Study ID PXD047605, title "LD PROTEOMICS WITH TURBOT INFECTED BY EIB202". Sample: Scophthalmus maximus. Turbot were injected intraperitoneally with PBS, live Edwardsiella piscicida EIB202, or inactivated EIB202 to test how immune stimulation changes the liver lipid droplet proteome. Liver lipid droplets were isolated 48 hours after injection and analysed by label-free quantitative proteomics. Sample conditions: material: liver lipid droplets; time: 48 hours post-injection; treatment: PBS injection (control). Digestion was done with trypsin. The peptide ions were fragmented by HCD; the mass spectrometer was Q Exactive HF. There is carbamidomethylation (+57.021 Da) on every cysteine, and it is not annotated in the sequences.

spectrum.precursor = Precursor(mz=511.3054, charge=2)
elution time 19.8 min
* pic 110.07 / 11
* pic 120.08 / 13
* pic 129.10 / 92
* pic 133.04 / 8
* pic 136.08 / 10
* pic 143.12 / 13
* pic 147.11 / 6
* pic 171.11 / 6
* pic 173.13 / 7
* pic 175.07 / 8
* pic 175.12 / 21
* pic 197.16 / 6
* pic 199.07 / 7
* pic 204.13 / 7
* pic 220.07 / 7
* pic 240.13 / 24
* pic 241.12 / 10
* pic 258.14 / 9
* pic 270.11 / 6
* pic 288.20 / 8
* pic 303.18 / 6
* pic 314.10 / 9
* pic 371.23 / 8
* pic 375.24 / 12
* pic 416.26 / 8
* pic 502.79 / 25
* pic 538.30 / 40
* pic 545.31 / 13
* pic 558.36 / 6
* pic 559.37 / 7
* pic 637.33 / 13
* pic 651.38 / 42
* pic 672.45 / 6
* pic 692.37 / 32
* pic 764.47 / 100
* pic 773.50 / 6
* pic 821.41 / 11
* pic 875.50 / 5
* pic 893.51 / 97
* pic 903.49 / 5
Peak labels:
136.08 → immonium Y
175.12 → y1
240.13 → b2-H2O
241.12 → b2-NH3
258.14 → b2
288.20 → y2
371.23 → b3
375.24 → y3
502.79 → p-NH3²⁺
538.30 → y4
651.38 → y5
764.47 → y6
875.50 → y7-H2O
893.51 → y7
Peptide candidates:
1) KELLYSIR - 0.99
Modifications: none
Chemical formula: C47H80N12O13
Monoisotopic mass: 1020.5968 Da
Intensity explained: 56%
Backbone bonds with an ion: 7 of 7
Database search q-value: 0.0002
Order not shown by the fragments: none
Probably co-isolated: DSEFELQR [z=2] - y2 303.18, y3 416.26, y4 545.31, y5 692.37, y6 821.41